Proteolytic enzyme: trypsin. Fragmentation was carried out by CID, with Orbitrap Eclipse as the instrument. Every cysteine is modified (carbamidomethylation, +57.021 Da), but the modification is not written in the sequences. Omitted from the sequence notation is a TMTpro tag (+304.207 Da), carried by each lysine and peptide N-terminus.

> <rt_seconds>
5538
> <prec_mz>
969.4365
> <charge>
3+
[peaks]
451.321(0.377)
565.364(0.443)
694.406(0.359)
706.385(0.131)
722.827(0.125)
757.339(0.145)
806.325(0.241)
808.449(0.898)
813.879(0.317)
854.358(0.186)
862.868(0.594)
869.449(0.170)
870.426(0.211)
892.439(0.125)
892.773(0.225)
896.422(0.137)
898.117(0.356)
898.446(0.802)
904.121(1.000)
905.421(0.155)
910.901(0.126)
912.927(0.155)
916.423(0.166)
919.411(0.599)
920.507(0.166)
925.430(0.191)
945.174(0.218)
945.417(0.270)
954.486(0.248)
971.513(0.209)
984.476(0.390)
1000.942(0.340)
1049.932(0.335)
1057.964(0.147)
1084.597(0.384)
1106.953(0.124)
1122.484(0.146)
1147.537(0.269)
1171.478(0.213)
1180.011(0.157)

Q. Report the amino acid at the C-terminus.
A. Lysine, symbol K.

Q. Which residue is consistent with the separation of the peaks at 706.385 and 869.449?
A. A gap of 163.064 fits tyrosine (Y), residue mass 163.063.

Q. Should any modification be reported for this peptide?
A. Yes, the peptide carries phosphorylation on S7 and phosphorylation on S10.

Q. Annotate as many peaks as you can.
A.
y_1 451.321
y_2 565.364
y_3 694.406
y_4 808.449
y_5 971.513
y_6 1084.597
b_3 706.385
b_4 869.449
b_5 984.476
b_6 1147.537
b_13^2 1049.932
b_14^2 1106.953
b_15^2 1171.478
y_5-NH3 954.486
y_12-H3PO4^2 912.927
b_9-H3PO4^2 722.827
b_10-H3PO4^2 806.325
b_11-H3PO4^2 862.868
b_12-H3PO4^2 919.411
b_13-H3PO4^2 1000.942
b_14-H3PO4^2 1057.964
b_15-H3PO4^2 1122.484

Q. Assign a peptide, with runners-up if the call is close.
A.
1. HTYYDYS(ph)NNS(ph)LLYNENK (prob. 0.98)

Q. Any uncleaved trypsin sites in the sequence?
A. Missed cleavages: none.

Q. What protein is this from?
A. Putative E3 ubiquitin-protein ligase protein PFF1365c (PFF1365c, C6KTB7), residues 4624 to 4640.

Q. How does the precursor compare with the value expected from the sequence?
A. By calculation the m/z is 969.4359, which means an error of +0.6 ppm.

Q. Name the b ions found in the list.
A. b3, b4, b5, b6, b13, b14 and b15.